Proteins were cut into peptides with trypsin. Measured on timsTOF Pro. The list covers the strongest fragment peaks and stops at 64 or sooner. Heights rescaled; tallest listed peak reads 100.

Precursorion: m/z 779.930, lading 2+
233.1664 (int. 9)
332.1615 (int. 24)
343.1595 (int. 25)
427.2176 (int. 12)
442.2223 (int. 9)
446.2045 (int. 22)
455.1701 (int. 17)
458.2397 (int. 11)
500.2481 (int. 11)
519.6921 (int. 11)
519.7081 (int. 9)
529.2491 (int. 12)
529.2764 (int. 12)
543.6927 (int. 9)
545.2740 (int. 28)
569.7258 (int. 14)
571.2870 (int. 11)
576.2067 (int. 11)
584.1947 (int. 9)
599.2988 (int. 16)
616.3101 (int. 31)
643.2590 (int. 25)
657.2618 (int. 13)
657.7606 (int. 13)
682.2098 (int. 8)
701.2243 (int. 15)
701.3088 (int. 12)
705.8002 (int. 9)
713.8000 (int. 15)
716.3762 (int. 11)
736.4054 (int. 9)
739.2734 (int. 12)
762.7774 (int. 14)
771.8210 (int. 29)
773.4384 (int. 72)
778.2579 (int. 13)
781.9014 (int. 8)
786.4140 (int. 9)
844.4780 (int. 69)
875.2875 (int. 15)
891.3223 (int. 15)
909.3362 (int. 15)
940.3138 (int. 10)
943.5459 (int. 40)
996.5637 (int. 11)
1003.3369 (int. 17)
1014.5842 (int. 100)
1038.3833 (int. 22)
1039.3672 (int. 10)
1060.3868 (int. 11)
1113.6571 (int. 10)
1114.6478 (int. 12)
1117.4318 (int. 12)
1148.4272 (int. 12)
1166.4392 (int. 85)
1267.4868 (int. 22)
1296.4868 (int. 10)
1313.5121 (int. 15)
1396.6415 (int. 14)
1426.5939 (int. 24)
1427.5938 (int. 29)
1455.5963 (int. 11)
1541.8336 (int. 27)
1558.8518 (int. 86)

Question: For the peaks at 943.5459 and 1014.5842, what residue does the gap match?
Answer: gap=71.0383; residue=alanine (A); residue mass=71.0371

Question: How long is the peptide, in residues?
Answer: Length: 15 residues.

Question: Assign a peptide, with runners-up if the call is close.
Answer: SPFNVAVAPTLDLSK
How sure: 0.99

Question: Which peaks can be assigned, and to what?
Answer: b3 (332.16); internal PTLD (427.22); b4 (446.20); internal PFNV (458.24); internal PFNVA (529.28); b5 (545.27); b6 (616.31); y14++ (736.41); y7 (773.44); b8 (786.41); y8 (844.48); y9 (943.55); y10-H2O (996.56); y10 (1014.58); y11 (1113.66); precursor (1558.85)